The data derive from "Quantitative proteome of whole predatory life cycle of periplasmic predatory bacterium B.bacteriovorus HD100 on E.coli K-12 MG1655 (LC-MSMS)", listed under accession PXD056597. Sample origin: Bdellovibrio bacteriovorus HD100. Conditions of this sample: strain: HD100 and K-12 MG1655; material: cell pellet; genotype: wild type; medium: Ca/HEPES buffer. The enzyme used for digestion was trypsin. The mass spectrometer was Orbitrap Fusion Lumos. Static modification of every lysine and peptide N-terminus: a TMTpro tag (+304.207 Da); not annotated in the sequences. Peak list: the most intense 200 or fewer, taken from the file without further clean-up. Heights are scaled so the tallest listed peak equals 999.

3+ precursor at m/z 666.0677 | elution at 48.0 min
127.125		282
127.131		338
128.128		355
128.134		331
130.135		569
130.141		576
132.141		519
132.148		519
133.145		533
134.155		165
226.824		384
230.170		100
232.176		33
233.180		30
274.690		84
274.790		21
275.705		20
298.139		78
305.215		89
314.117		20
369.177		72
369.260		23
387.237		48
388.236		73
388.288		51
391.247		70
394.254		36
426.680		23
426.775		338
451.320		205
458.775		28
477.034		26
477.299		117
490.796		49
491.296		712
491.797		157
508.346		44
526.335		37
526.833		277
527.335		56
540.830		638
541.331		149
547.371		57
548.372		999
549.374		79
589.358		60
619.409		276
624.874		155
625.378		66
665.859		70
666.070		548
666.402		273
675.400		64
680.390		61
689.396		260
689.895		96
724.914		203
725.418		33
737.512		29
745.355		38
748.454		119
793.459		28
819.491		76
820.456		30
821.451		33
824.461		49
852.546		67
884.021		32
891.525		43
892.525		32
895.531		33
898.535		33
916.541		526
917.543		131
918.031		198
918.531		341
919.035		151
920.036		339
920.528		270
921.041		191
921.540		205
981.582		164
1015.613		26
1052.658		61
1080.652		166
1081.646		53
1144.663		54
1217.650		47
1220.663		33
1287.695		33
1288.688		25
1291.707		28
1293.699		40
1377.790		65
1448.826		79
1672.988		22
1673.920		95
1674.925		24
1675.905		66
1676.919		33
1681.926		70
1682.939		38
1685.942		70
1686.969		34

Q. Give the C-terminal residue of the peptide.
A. K, lysine.

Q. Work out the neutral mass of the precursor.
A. Multiplying (m/z − 1.00728) by 3 gives a neutral mass of 1995.181 Da.

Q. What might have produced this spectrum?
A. KDEVPAEAPK, firm, 99%

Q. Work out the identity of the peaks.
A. 548.372 = y2, 491.296 = b3++, 540.830 = b4++, 130.141 = tag reporter, 130.135 = tag reporter, 666.070 = p+++, 133.145 = tag reporter, 916.541 = y6, 132.141 = tag reporter, 132.148 = tag reporter, 128.128 = tag reporter, 127.131 = tag reporter, 426.775 = b2++, 128.134 = tag reporter, 127.125 = tag reporter, 619.409 = y3, 666.402 = p+++ M+1, 689.396 = b7++, 451.320 = y1, 724.914 = b8++, 1080.652 = b4, 134.155 = tag reporter, 981.582 = b3, 491.797 = b3++ M+1, 624.874 = b6++, 541.331 = b4++ M+1, 917.543 = y6 M+1, 748.454 = y4, 689.895 = b7++ M+1, 305.215 = cleaved tag, 274.690 = y2++, 1448.826 = b8, 549.374 = y2 M+1, 298.139 = int(PAE), 819.491 = y5, 369.177 = int(PAEA), 852.546 = b2, 625.378 = b6++ M+1, 1377.790 = b7, 1052.658 = a4, 680.390 = b7-H2O++, 589.358 = b5++, 1144.663 = y8, 1081.646 = b4 M+1, 898.535 = y6-H2O, 725.418 = b8++ M+1, 737.512 = b1, 458.775 = y6++, 1015.613 = y7, 369.260 = b1++

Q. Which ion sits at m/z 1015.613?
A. Ion y7 is the peak at m/z 1015.613: the last 7 residues (VPAEAPK), charge 1+.

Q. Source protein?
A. Translation initiation factor IF-2 (infB, Q6MMS6), residues 100 to 109.